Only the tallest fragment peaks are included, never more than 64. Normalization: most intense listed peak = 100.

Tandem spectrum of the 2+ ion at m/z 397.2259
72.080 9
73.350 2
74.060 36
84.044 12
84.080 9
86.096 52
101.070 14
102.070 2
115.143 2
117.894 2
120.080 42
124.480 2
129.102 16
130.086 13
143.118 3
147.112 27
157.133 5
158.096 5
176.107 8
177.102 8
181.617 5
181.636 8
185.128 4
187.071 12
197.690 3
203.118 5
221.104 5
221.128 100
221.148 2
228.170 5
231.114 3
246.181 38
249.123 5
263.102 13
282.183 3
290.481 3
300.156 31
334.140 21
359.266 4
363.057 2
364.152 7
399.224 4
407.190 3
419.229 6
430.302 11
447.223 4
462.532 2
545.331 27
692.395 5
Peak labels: y1 = 147.112, y2 = 246.181, y3 = 359.266, y4 = 430.302, y5 = 545.331, y6 = 692.395, b2 = 249.123, b3 = 364.152, y1-H2O = 129.102, y1-NH3 = 130.086, y2-H2O = 228.170, b2-H2O = 231.114, a1 = 74.060, a2 = 221.128, int AI-CO = 157.133, int AI = 185.128, int DA = 187.071, int FD = 263.102, int DAI = 300.156, int FDA = 334.140, int DAIV = 399.224, int FDAI = 447.223, imm V = 72.080, imm K-NH3 = 84.080, imm L/I = 86.096, imm F = 120.080
Peptide: TFDAIVK (prob. 99%)
PTMs: none
Chemical formula: C37H60N8O11
Precursor error: -1.1 ppm
Cleavages seen: 6 of 6
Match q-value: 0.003
Precursor neutral mass: 792.437 Da
Cleavage: one end was not made by the enzyme

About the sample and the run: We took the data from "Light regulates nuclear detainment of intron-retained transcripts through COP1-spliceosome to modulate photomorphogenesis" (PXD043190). Organism of origin: Arabidopsis thaliana. The sample: genotype: DCS1 overexpression (YFP tag); treatment: immunoprecipitation bait DCS1 (YFP tag). Proteins were subjected to digestion with trypsin. Note that the data were acquired on Orbitrap Fusion with HCD fragmentation.